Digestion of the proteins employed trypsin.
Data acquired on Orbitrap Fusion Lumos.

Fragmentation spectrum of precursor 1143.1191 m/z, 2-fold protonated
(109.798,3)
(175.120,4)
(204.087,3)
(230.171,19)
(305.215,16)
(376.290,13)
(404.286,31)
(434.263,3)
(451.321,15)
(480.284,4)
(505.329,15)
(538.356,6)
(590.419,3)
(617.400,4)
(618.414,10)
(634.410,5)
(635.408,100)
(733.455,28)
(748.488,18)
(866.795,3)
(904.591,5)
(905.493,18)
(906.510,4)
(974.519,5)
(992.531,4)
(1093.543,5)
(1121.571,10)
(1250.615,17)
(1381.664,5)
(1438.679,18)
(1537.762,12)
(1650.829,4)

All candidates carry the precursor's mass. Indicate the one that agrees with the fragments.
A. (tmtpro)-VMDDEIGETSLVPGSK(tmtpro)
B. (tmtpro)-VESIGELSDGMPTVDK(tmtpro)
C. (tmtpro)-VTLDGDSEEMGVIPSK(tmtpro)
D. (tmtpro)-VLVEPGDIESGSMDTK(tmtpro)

Answer: C
Number of matched b and y ions: 5 for A, 3 for B, 17 for C and 2 for D.

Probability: 99%
Peak labels: 305.215 -> whole tag, 376.290 -> a1, 404.286 -> b1, 451.321 -> y1, 505.329 -> b2, 538.356 -> y2, 590.419 -> a3, 617.400 -> y3-H2O, 618.414 -> b3, 635.408 -> y3, 733.455 -> b4, 748.488 -> y4, 904.591 -> y6, 905.493 -> b6, 974.519 -> b7-H2O, 992.531 -> b7, 1121.571 -> b8, 1250.615 -> b9, 1381.664 -> b10, 1438.679 -> b11, 1537.762 -> b12, 1650.829 -> b13